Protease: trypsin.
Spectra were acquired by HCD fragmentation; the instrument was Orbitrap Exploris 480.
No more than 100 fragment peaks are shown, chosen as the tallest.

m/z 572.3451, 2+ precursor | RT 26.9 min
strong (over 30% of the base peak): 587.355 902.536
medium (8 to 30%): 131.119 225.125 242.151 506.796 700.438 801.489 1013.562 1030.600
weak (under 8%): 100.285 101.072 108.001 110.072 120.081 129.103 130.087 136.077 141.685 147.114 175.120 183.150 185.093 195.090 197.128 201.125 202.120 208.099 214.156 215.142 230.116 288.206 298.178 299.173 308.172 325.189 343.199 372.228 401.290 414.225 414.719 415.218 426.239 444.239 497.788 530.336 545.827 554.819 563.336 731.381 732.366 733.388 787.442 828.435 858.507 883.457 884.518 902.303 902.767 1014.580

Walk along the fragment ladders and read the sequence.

A neutral mass of 1142.676 Da follows from the precursor at m/z 572.3451 with charge 2+.

The y ladder begins at 19.018 (water plus a proton) and is read from the C-terminus:
y1 175.120: +156.102 = R
y2 288.206: +113.086 = L/I
y3 401.290: +113.084 = L/I
y4 530.336: +129.046 = E
y5 587.355: +57.019 = G
y6 700.438: +113.083 = L/I
y7 801.489: +101.051 = T
y8 902.536: +101.047 = T
y9 1030.600: +128.064 = Q
Spacing between the final y ion and MH+: 113.08 = L/I

We read the b series from the N-terminus, starting from a proton (1.007):
b2 242.151: +241.144 = a gap, perhaps L/I + Q
b3 343.199: +101.048 = T

It matches IQTTLGEIIR, which is 1142.666 Da by calculation. Caveat: nothing in these steps tells L from I.

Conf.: secure
Identified fragments:
| m/z | ion |
|---|---|
| 101.07 | immonium Q |
| 175.12 | y1 |
| 197.13 | int. TL-18 |
| 202.12 | int. QT-28 |
| 214.16 | a2 |
| 215.14 | int. TL |
| 225.13 | b2-17 |
| 230.12 | int. QT |
| 242.15 | b2 |
| 288.21 | y2 |
| 325.19 | b3-18 |
| 343.20 | b3 |
| 401.29 | y3 |
| 426.24 | b4-18 |
| 506.80 | y9-18^2+ |
| 530.34 | y4 |
| 563.34 | parent-18^2+ |
| 587.36 | y5 |
| 700.44 | y6 |
| 801.49 | y7 |
| 884.52 | y8-18 |
| 902.54 | y8 |
| 1013.56 | y9-17 |
| 1030.60 | y9 |